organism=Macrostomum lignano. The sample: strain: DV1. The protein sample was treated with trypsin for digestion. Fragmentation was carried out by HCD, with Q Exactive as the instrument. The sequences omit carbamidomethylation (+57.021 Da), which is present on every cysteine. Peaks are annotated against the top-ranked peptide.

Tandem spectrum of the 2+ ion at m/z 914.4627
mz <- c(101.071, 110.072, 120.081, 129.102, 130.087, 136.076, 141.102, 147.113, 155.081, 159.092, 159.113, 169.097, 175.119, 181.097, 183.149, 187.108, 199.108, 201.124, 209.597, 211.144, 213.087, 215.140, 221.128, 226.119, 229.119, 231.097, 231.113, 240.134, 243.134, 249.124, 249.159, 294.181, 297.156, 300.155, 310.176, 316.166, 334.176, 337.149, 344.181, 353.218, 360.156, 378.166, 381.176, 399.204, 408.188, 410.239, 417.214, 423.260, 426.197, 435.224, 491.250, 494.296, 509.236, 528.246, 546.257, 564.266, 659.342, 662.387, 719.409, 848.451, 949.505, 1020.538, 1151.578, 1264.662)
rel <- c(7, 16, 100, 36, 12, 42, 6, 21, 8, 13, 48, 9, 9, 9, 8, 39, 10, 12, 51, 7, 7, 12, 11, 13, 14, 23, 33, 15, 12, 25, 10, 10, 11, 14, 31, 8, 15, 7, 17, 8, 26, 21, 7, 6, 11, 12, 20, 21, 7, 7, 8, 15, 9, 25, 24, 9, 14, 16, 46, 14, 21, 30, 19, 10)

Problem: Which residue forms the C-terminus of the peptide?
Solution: Lysine (K).

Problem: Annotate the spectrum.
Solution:
- y(1), 147.113
- y(2), 310.176
- y(3), 423.260
- y(4), 494.296
- y(6), 662.387
- y(7), 719.409
- y(8), 848.451
- y(9), 949.505
- y(10), 1020.538
- y(11), 1151.578
- y(12), 1264.662
- b(2), 187.108
- b(3), 334.176
- b(4), 435.224
- b(5), 564.266
- y(1)-H2O, 129.102
- y(1)-NH3, 130.087
- b(2)-H2O, 169.097
- b(3)-H2O, 316.166
- b(4)-H2O, 417.214
- b(5)-H2O, 546.257
- b(6)-H2O, 659.342
- a(2), 159.113
- internal-GP, 155.081
- internal-TE-H2O, 213.087
- internal-EL-CO, 215.140
- internal-FT-CO, 221.128
- internal-GPA, 226.119
- internal-TE, 231.097
- internal-FT-H2O, 231.113
- internal-PAA, 240.134
- internal-EL, 243.134
- internal-FT, 249.124
- internal-GPAA, 297.156
- internal-TEL, 344.181
- internal-PAAL, 353.218
- internal-FTE-H2O, 360.156
- internal-FTE, 378.166
- internal-FTEL, 491.250
- imm(F), 120.081
- imm(Y), 136.076

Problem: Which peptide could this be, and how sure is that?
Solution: SVFTELMATEGPAALYK (very high, 99%)

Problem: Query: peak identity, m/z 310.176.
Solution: The peak at m/z 310.176 belongs to y(2), i.e. the last 2 residues (YK), charge 1+.

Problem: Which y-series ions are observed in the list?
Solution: y1, y2, y3, y4, y6, y7, y8, y9, y10, y11 and y12.

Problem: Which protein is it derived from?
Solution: Mitochondrial carnitine/acylcarnitine carrier protein (BOX15_Mlig016588g1, A0A267H7M5), residues 270 to 286; it is shared, with other genes numbering 3.